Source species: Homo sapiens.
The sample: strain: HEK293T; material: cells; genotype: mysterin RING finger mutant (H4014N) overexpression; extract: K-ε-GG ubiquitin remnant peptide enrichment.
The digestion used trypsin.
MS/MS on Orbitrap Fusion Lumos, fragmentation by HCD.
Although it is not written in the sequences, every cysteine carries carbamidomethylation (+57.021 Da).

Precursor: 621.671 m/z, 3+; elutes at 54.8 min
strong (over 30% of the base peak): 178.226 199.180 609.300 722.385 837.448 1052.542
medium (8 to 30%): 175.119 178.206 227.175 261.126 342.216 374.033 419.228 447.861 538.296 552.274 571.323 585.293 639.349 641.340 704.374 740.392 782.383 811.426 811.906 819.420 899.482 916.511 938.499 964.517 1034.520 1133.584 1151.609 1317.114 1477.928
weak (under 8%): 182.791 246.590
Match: ILNEK[GG]VNTPTTTVYR, probability 99%
Elemental formula: C81H135N23O27
Calculated monoisotopic mass: 1861.9898 Da
Stretches of unproven order: N3-K5, T12-Y14
Ions assigned: 175.119 -> y1+, 538.296 -> y4+, 639.349 -> y5+, 740.392 -> y6+, 837.448 -> y7+, 419.228 -> y7++, 938.499 -> y8+, 1052.542 -> y9+, 1151.609 -> y10+, 227.175 -> b2+, 722.385 -> y6-H2O+, 1034.520 -> y9-H2O+, 1133.584 -> y10-H2O+, 199.180 -> a2+, 342.216 -> K[GG]V internal